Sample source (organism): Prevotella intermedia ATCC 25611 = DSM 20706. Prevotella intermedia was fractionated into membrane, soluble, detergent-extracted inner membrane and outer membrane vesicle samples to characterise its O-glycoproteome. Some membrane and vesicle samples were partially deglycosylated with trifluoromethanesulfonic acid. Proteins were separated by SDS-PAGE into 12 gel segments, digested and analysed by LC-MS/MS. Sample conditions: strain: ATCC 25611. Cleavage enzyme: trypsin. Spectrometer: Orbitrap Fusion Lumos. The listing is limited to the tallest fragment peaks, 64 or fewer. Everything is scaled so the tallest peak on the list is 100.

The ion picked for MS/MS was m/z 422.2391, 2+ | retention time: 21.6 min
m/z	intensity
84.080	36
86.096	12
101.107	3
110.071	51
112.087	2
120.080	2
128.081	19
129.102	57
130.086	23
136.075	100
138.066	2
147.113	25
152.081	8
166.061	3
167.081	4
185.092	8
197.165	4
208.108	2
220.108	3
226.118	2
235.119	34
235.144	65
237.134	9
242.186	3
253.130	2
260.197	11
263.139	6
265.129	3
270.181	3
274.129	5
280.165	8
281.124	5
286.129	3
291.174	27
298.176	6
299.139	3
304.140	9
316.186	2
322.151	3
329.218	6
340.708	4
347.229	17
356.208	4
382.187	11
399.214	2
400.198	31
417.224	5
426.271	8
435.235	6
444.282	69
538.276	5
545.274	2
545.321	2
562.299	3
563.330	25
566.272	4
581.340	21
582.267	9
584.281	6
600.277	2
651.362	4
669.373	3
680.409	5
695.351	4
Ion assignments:
84.080	immonium K-NH3
86.096	immonium L/I
101.107	immonium K
110.071	immonium H
129.102	y1-H2O
130.086	y1-NH3
136.075	immonium Y
147.113	y1
167.081	internal PS-H2O
185.092	internal PS
235.119	internal HP
235.144	a2
237.134	internal VH
242.186	y2-H2O
260.197	y2
263.139	b2
280.165	internal PSI-H2O
291.174	y5^2
298.176	internal PSI
304.140	internal HPS-H2O
322.151	internal HPS
329.218	y3-H2O
340.708	y6^2
347.229	y3
382.187	b3-H2O
400.198	b3
426.271	y4-H2O
435.235	internal HPSI
444.282	y4
563.330	y5-H2O
566.272	b5-H2O
581.340	y5
584.281	b5
680.409	y6
Best hit: YVHPSIK - 99%
Calculated mass: 842.4650 Da | Precursor error: -1.6 ppm | Matched intensity: 86% | Protein: Large ribosomal subunit protein uL6 (rplF, A0A2A6EDS4) | Protein positions: 36-42 | Species: Prevotella intermedia | Neutral mass: 842.464 Da